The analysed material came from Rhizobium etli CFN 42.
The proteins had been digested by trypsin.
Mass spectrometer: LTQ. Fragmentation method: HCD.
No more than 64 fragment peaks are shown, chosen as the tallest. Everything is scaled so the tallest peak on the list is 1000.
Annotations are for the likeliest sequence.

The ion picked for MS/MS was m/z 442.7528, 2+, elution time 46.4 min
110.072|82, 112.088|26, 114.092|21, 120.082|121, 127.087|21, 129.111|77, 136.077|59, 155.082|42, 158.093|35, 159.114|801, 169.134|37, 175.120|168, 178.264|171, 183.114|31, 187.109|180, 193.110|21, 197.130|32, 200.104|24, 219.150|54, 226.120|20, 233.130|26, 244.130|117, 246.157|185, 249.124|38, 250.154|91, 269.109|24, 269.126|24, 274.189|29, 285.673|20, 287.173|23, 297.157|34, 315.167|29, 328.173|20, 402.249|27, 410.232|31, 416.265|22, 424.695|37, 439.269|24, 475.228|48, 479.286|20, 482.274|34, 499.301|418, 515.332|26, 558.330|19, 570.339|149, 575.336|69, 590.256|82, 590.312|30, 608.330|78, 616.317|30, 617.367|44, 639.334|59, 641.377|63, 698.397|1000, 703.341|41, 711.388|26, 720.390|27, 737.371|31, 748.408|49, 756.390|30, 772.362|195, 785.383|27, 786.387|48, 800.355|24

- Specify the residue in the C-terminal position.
  Arginine, written R.

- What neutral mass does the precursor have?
  The expression (m/z − 1.00728) × 2 evaluates to 883.491 Da.

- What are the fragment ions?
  {"y1": 175.120, "y4": 402.249, "y5": 499.301, "y5 2+": 250.154, "y6": 570.339, "y6 2+": 285.673, "y7": 641.377, "y8": 698.397, "b2": 187.109, "b3": 244.130, "b4": 315.167, "y1-NH3": 158.093, "y5-NH3": 482.274, "b3-H2O": 226.120, "b4-H2O": 297.157, "a2": 159.114, "a4": 287.173, "int. PG-CO": 127.087, "int. PG": 155.082, "int. GAA": 200.104, "Imm-R-NH3": 112.088}

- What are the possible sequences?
  SVGAAPGIGR
Posterior probability: 99%
Other contenders: nothing close

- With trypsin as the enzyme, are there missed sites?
  Zero missed sites.

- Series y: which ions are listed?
  y1, y4, y5, y6, y7 and y8.